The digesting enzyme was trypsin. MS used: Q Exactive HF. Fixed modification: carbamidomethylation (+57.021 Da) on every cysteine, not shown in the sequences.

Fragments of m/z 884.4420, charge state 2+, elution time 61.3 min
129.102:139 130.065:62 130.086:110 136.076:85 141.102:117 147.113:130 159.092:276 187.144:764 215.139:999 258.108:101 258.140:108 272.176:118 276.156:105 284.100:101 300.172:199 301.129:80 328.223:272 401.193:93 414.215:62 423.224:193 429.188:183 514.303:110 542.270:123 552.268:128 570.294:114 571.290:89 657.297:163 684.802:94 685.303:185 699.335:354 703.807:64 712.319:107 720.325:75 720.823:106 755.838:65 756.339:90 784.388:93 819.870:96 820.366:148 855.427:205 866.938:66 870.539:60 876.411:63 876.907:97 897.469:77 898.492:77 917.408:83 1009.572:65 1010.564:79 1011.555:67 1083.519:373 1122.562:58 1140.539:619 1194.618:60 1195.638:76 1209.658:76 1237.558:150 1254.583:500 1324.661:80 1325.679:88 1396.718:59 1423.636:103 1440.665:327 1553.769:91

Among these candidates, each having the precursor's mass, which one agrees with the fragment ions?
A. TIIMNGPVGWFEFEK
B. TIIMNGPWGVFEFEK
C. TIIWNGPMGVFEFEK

Answer: C

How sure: near certain, 99%
Marked peaks: y1-H2O 129.102 | y1-NH3 130.086 | y1 147.113 | Imm-W 159.092 | a2 187.144 | b2 215.139 | int IW-CO 272.176 | y2 276.156 | int IW 300.172 | int WN 301.129 | b3 328.223 | int IWN 414.215 | y3 423.224 | b4 514.303 | y4 552.268 | y5 699.335 | y12-NH3^2 712.319 | y7 855.427 | y9 1083.519 | y10 1140.539 | y11-NH3 1237.558 | y11 1254.583 | y12-NH3 1423.636 | y12 1440.665